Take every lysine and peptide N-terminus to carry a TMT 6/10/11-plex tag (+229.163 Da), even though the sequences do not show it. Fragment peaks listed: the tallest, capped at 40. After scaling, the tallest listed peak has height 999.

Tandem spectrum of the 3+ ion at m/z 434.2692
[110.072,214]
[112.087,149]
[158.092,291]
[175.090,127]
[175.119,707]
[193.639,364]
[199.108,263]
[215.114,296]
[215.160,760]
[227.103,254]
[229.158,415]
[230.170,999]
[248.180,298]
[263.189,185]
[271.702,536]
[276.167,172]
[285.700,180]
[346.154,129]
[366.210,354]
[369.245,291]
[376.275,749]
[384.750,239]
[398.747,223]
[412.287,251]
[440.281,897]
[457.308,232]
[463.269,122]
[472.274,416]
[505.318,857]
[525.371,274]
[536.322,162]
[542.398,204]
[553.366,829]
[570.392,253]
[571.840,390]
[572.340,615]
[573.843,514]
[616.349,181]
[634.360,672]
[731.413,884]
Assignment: RAIPEEK [firm]
Modified residues: only the fixed ones
Elemental formula: C52[13C]8H103N13[15N]2O16
Theoretical neutral mass: 1299.7916 Da
Mass error: -4.5 ppm
Intensity explained: 57%
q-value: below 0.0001
Protein match: Titin (TTN, A0A5F5PKC5)
Protein's organism: Equus caballus
Precursor neutral mass: 1299.786 Da
Stretches of unproven order: none
Peak labels: 112.087 = immonium R-NH3, 193.639 = b1++, 199.108 = internal PE-CO, 227.103 = internal PE, 229.158 = b2++, 230.170 = whole tag, 285.700 = b3++, 366.210 = y4++, 376.275 = y1, 398.747 = b5++, 440.281 = b2-NH3, 457.308 = b2, 463.269 = b6++, 505.318 = y2, 542.398 = a3, 553.366 = b3-NH3, 570.392 = b3, 616.349 = y3-H2O, 634.360 = y3, 731.413 = y4

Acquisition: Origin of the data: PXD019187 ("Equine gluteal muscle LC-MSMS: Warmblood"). The specimen is from Equus caballus. The sample: strain: Warmblood; material: gluteus medius muscle; mixed groups: myofibrillar myopathy and control horses in one TMT10 set; extract: RIPA buffer protein extract, tryptic peptides. Proteins were subjected to digestion with trypsin. MS/MS acquired on Q Exactive HF.